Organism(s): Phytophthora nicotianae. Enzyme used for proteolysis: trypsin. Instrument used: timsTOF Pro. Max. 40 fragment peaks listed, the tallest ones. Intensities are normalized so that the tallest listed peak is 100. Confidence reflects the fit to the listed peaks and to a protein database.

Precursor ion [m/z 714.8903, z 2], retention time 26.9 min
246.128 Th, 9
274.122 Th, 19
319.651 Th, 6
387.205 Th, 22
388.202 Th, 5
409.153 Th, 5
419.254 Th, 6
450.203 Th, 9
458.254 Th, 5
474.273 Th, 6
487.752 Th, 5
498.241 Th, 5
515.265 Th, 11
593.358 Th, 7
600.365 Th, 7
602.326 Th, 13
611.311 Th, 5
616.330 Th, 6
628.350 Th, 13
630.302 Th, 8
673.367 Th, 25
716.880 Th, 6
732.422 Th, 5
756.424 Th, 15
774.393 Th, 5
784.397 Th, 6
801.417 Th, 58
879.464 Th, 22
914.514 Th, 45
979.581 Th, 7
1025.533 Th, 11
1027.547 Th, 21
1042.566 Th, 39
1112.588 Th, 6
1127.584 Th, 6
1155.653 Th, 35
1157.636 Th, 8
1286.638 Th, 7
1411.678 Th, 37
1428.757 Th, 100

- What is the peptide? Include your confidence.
  C[Carbamidomethyl]LLQIQAQAVER
Certainty: 99%

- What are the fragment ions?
  474.273 → y4
602.326 → y5 +Q
673.367 → y6 +A
801.417 → y7 +Q
914.514 → y8 +I
1042.566 → y9 +Q
1155.653 → y10 +L
274.122 → b2 +C[Carbamidomethyl]L
387.205 → b3 +L
515.265 → b4 +Q
628.350 → b5 +I
784.397 → y7-17
1025.533 → y9-17
498.241 → b4-17
246.128 → a2
1428.757 → parent